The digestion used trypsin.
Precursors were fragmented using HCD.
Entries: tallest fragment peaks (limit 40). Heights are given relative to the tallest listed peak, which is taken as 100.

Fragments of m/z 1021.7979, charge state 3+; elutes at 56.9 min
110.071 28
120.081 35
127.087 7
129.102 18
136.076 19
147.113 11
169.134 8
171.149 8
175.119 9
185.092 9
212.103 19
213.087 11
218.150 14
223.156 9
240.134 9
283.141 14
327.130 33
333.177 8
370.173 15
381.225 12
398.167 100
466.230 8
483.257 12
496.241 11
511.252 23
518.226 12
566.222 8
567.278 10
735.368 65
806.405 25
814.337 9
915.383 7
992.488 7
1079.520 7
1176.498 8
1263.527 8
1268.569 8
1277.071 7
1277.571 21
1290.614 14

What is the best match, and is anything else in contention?
DPNAIPSDEHTFTFNSPNSWAPAAYDAK (confidence 0.99)

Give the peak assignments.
[(147.11, "y1"), (218.15, "y2"), (333.18, "y3"), (496.24, "y4"), (567.28, "y5"), (735.37, "y7"), (806.41, "y8"), (992.49, "y9"), (1079.52, "y10"), (1290.61, "y12"), (1277.07, "y23++"), (213.09, "b2"), (327.13, "b3"), (398.17, "b4"), (511.25, "b5"), (129.10, "y1-H2O"), (1268.57, "y23-NH3++"), (185.09, "a2"), (370.17, "a4"), (483.26, "a5"), (212.10, "internal PN"), (240.13, "internal APA"), (283.14, "internal PNA"), (518.23, "internal PAAYD"), (566.22, "internal PSDEH"), (110.07, "imm H"), (120.08, "imm F"), (136.08, "imm Y")]

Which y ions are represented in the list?
y1, y2, y3, y4, y5, y7, y8, y9, y10, y12 and y23.

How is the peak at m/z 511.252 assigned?
It is b5 at m/z 511.252: the first 5 residues (DPNAI), charge 1+.